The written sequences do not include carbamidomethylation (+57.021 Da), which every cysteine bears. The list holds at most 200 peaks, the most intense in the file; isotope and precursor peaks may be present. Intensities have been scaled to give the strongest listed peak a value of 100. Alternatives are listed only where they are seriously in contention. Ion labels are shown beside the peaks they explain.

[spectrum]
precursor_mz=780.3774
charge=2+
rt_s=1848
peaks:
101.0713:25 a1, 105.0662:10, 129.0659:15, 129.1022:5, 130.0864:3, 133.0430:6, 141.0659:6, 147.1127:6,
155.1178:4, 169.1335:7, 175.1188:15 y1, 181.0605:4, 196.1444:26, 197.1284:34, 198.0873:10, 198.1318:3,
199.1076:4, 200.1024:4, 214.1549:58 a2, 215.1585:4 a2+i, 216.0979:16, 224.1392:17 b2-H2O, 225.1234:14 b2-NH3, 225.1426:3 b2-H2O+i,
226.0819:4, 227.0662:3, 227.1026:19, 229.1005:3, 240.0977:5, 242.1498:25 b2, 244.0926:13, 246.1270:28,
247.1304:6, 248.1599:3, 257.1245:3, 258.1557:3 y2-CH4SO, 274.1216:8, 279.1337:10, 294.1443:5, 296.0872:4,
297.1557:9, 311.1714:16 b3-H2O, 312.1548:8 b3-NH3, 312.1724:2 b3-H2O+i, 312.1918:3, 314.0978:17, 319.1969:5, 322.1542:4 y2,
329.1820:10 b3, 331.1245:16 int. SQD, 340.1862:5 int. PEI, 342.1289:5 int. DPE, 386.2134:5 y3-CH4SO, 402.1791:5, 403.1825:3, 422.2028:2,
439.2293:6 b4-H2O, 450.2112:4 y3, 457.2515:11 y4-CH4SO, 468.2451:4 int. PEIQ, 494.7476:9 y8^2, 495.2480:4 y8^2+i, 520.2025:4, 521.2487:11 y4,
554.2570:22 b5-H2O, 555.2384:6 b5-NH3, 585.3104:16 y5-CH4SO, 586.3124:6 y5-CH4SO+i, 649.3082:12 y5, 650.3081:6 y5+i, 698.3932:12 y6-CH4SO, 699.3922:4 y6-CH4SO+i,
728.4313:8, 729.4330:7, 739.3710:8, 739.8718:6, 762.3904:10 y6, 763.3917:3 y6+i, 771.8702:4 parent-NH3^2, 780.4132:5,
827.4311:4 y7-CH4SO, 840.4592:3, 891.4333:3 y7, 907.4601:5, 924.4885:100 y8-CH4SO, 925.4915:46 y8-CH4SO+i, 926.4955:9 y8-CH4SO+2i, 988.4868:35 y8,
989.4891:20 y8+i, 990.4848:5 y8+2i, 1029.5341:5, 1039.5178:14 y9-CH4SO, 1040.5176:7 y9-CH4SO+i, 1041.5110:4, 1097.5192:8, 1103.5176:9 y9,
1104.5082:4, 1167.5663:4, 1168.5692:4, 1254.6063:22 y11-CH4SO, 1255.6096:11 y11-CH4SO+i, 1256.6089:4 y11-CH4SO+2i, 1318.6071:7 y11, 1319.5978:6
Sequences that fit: {"QLSQDPEIQAQM[+15.9949]R": "99%"}
Modifications: oxidation on M12 | Chemical formula: C63H106N20O24S | Share of listed intensity explained: 63% | Stretches of unproven order: Q1-L2

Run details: The sample comes from Synechococcus elongatus PCC 7942 = FACHB-805. Recorded for this sample: strain: PCC 7942; material: isolated thylakoid membranes; genotype: wild type; medium: BG11; treatment: growth light (40 µmol photons m-2 s-1); time: 14 days. The protein sample was treated with trypsin for digestion. For these measurements the instrument was Q Exactive.